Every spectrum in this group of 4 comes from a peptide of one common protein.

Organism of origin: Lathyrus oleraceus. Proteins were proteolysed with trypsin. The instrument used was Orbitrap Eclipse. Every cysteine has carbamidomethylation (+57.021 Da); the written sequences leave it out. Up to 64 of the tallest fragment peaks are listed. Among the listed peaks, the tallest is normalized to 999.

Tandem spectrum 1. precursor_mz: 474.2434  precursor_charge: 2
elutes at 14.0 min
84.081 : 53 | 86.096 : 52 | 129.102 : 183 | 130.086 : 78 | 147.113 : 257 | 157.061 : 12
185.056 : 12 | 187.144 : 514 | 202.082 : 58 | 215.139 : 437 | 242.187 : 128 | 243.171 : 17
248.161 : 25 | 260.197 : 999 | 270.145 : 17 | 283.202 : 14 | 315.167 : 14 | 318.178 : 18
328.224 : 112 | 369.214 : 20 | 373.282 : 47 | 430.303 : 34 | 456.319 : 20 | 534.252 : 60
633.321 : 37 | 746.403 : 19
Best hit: SNLVSEGNK
Est. probability: 99%
Peak identities:
y1: 147.113
y1-18: 129.102
y1-17: 130.086
y5: 534.252
b2: 202.082
Imm-K-17: 84.081
Imm-L/I: 86.096
y6: 633.321
y7: 746.403
y3: 318.178
b3: 315.167
b2-17: 185.056

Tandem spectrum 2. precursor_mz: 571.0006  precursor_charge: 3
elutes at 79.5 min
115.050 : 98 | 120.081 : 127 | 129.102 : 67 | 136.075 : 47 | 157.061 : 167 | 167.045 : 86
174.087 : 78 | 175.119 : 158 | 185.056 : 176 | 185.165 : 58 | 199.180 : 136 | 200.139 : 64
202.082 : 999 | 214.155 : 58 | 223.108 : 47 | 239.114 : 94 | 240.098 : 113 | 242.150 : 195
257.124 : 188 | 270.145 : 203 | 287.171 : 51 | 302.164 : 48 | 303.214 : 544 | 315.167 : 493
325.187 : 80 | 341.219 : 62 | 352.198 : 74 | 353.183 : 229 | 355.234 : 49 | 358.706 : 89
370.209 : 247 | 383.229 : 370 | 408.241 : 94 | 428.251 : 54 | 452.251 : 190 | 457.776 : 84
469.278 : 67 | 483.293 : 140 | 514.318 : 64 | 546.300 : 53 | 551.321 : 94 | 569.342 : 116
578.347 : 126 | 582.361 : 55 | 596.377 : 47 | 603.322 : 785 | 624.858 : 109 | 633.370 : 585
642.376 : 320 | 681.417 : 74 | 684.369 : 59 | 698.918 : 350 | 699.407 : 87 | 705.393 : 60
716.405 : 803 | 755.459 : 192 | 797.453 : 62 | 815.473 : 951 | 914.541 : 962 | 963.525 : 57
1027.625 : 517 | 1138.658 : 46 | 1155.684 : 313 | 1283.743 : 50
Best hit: SNLIQQIVVIGQDKR
Est. probability: 99%
Peak identities:
b2: 202.082
y8: 914.541
y7: 815.473
y6: 716.405
y5: 603.322
y11-18^2: 633.370
y2: 303.214
y9: 1027.625
b3: 315.167
y12^2: 698.918
y11^2: 642.376
y10: 1155.684
internal-IQQ: 370.209
internal-IQ: 242.150
y13^2: 755.459
internal-QQ: 257.124
b2-17: 185.056
y1: 175.119
internal-LIQQ: 483.293
y10^2: 578.347
y10-18^2: 569.342
y7^2: 408.241
y6^2: 358.706
y8^2: 457.776
a2: 174.087
internal-NLIQ: 469.278
y9^2: 514.318
b7: 797.453
internal-NLI: 341.219
b6: 684.369
internal-IQ-28: 214.155
b4: 428.251
y4: 546.300
a3: 287.171
y11: 1283.743
internal-LIQ: 355.234
y5^2: 302.164
y10-17: 1138.658

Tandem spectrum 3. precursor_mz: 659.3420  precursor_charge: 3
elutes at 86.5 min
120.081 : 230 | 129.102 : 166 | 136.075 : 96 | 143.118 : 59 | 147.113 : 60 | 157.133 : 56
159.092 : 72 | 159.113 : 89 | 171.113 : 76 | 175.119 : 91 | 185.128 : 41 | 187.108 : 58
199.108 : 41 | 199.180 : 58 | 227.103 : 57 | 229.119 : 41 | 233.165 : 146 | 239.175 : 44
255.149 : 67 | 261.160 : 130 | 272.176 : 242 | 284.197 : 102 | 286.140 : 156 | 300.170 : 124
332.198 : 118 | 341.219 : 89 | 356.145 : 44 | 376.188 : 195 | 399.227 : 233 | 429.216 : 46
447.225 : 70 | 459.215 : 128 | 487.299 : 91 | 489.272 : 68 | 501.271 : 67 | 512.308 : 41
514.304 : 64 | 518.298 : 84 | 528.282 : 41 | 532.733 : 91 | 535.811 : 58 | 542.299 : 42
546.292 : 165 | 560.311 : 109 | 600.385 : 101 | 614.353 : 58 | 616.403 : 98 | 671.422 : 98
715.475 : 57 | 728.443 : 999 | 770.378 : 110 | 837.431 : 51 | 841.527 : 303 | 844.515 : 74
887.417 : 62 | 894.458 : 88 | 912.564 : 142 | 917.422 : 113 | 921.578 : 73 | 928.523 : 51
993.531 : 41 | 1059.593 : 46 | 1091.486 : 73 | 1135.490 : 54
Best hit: WLVADQGM(+15.99)M(+15.99)AIGAINVVR
Est. probability: 99%
Peak identities:
y7: 728.443
y8: 841.527
a2: 272.176
internal-LVAD: 399.227
internal-VAD: 286.140
y9: 912.564
b2: 300.170
b8: 917.422
b7: 770.378
internal-LVA: 284.197
y5: 600.385
y6: 671.422
y1: 175.119
y4: 487.299
Imm-W: 159.092
b10: 1135.490
y10: 1059.593

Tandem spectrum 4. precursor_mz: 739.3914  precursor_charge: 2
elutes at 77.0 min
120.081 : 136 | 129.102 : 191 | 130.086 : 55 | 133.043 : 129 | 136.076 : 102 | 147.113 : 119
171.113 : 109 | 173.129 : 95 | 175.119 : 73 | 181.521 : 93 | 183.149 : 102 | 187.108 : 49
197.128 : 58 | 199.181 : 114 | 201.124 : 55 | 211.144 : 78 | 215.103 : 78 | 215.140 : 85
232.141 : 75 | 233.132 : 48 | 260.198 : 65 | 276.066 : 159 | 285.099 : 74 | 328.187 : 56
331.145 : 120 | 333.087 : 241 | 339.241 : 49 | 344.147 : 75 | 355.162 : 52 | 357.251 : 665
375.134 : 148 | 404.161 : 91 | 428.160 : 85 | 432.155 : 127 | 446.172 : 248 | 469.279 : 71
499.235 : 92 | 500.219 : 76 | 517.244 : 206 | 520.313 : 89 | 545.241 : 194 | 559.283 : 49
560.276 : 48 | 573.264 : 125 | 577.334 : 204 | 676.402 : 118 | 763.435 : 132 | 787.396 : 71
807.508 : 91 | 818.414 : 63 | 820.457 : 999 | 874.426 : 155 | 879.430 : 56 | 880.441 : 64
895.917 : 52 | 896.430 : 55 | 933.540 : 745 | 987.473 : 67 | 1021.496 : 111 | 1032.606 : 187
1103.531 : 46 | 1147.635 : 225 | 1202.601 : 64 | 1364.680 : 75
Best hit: LGCDVIGSVGYPLK
Est. probability: 99%
Peak identities:
y8: 820.457
y9: 933.540
y3: 357.251
b4: 446.172
internal-GCD: 333.087
y11: 1147.635
a5: 517.244
y5: 577.334
b5: 545.241
y1-18: 129.102
y10: 1032.606
internal-CD: 276.066
internal-CDV: 375.134
y7: 763.435
Imm-C(cam): 133.043
internal-GCDV: 432.155
b3: 331.145
y1: 147.113
y6: 676.402
b2: 171.113
internal-PL-28: 183.149
Imm-Y: 136.076
y4: 520.313
b4-18: 428.160
internal-PL: 211.144
internal-DV: 215.103
y13: 1364.680
y2: 260.198
internal-DVI: 328.187
y1-17: 130.086
y3-18: 339.241
internal-SV: 187.108
b11-18: 1103.531

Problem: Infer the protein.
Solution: Acyl-activating enzyme 16 (KIW84_052949, A0A9D5AI35, Pisum sativum).

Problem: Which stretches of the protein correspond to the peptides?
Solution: WLVADQGMMAIGAINVVR (143-160), SNLVSEGNK (213-221), LGCDVIGSVGYPLK (491-504), SNLIQQIVVIGQDKR (609-623).

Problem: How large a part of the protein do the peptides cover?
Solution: 8%, that is 56 of 738 residues.